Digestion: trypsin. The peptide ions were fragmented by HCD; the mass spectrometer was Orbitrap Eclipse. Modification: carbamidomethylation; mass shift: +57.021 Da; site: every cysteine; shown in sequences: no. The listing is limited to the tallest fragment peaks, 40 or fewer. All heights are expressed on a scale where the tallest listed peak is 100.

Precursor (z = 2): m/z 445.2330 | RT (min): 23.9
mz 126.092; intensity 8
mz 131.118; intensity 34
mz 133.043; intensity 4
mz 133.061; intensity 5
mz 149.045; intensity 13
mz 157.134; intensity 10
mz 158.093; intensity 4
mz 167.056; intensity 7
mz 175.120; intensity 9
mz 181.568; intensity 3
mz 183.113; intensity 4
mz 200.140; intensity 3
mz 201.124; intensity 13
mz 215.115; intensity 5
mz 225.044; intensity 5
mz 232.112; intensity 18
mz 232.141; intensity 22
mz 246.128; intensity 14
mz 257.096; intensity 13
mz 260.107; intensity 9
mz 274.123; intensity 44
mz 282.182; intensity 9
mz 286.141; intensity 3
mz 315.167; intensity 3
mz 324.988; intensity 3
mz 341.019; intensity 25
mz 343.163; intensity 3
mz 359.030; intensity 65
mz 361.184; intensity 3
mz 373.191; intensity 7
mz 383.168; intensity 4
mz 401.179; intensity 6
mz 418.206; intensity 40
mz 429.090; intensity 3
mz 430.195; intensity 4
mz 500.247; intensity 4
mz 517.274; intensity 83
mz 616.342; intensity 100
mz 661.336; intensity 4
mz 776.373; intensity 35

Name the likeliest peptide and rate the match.
LCVVGEGR
Reliability: very strong

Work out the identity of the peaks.
Imm-C(cam) (133.043) | y1-NH3 (158.093) | y1 (175.120) | y2-NH3 (215.115) | internal-CV-CO (232.112) | y2 (232.141) | a2 (246.128) | internal-CV (260.107) | b2 (274.123) | internal-VGE (286.141) | internal-VGEG (343.163) | y3 (361.184) | b3 (373.191) | y4-NH3 (401.179) | y4 (418.206) | y5-NH3 (500.247) | y5 (517.274) | y6 (616.342) | y7 (776.373)

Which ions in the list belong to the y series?
y1, y2, y3, y4, y5, y6 and y7.